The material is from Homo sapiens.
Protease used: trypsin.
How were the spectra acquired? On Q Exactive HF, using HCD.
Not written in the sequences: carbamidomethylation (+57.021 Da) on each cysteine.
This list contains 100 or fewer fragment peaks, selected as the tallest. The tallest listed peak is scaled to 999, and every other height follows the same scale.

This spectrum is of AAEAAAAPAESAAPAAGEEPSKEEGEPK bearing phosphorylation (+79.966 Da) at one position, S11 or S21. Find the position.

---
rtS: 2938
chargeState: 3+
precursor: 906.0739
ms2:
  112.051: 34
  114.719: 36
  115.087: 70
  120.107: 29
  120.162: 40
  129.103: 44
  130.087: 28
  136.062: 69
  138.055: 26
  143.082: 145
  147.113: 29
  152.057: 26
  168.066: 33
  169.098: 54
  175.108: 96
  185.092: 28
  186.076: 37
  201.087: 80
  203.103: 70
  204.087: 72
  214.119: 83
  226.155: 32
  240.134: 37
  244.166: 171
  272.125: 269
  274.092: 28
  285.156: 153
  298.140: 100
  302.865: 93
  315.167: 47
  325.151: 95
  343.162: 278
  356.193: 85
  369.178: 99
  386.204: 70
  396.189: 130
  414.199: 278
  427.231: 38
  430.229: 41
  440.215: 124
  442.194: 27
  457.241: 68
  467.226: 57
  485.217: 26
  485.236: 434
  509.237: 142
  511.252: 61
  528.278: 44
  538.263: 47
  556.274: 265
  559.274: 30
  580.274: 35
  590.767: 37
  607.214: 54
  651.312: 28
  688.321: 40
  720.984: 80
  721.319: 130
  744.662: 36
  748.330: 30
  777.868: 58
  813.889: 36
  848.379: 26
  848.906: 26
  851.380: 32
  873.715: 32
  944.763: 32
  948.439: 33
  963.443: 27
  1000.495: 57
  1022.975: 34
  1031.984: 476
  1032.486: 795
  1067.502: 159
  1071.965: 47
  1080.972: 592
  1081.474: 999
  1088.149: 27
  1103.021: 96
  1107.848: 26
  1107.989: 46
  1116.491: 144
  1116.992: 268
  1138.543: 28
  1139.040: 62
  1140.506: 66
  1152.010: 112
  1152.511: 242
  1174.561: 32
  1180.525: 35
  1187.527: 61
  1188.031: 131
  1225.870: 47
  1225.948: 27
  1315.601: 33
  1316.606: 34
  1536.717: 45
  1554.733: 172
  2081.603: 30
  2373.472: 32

Site: S11. Peptide: AAEAAAAPAES[+79.9663]AAPAAGEEPSKEEGEPK. Agreement with y(15)++ at 777.868, y(9) at 1000.495 and y(15) at 1554.733 is found for S11 but not for S21.

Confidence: 99%
Peaks accounted for: [(115.087, "a(2)"), (129.103, "y(1)-H2O"), (130.087, "y(1)-NH3"), (143.082, "b(2)"), (147.113, "y(1)"), (169.098, "int. AP"), (185.092, "int. PS"), (201.087, "int. AE"), (214.119, "int. AAA"), (226.155, "y(2)-H2O"), (240.134, "int. AAP"), (244.166, "y(2)"), (272.125, "b(3)"), (285.156, "int. AAAA"), (298.140, "int. PAE"), (315.167, "a(4)"), (325.151, "b(4)-H2O"), (343.162, "b(4)"), (369.178, "int. APAE"), (386.204, "a(5)"), (396.189, "b(5)-H2O"), (414.199, "b(5)"), (430.229, "y(4)"), (457.241, "a(6)"), (467.226, "b(6)-H2O"), (485.236, "b(6)"), (528.278, "a(7)"), (538.263, "b(7)-H2O"), (556.274, "b(7)"), (559.274, "y(5)"), (607.214, "int. PAES[+79.9663]AA"), (688.321, "y(6)"), (777.868, "y(15)++"), (848.906, "y(17)++"), (1000.495, "y(9)"), (1031.984, "y(21)-H3PO4++"), (1032.486, "y(21)-H3PO4++ 13C"), (1067.502, "y(22)-H3PO4++"), (1071.965, "y(21)-H2O++"), (1080.972, "y(21)++"), (1081.474, "y(21)++ 13C"), (1103.021, "y(23)-H3PO4++"), (1116.491, "y(22)++"), (1116.992, "y(22)++ 13C"), (1138.543, "y(24)-H3PO4++"), (1139.040, "y(24)-H3PO4++ 13C"), (1152.010, "y(23)++"), (1152.511, "y(23)++ 13C"), (1187.527, "y(24)++"), (1188.031, "b(26)-H3PO4++"), (1315.601, "y(12)"), (1316.606, "y(12) 13C"), (1536.717, "y(15)-H2O"), (1554.733, "y(15)")]